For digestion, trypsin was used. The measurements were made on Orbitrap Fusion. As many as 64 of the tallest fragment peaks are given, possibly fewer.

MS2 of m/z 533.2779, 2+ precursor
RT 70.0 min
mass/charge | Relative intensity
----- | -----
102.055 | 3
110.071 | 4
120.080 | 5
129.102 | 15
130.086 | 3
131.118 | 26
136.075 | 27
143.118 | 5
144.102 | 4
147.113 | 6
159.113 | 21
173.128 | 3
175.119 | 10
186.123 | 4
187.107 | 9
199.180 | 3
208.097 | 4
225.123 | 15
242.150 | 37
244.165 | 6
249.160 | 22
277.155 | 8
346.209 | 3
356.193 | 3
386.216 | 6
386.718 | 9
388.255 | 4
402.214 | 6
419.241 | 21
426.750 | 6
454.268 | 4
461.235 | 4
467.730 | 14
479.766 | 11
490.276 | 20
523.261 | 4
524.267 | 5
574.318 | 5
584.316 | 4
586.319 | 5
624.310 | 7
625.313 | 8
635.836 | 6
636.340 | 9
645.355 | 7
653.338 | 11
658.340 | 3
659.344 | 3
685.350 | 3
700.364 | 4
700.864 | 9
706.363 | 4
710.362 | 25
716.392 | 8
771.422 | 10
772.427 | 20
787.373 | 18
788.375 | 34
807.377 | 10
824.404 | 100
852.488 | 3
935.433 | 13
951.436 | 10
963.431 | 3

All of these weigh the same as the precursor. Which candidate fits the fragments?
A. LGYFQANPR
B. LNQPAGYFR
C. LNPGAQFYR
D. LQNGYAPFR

Selected: D, LQNGYAPFR. Match counts for b and y ions: 2 for A, 3 for B, 1 for C and 8 for D.

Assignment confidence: 99%
Matched peaks: 175.119 [y(1)], 419.241 [y(3)], 490.276 [y(4)], 653.338 [y(5)], 710.362 [y(6)], 824.404 [y(7)], 242.150 [b(2)], 356.193 [b(3)], 402.214 [y(3)-NH3], 807.377 [y(7)-NH3], 935.433 [y(8)-NH3], 225.123 [b(2)-NH3], 524.267 [p-H2O^2], 120.080 [immonium F], 136.075 [immonium Y]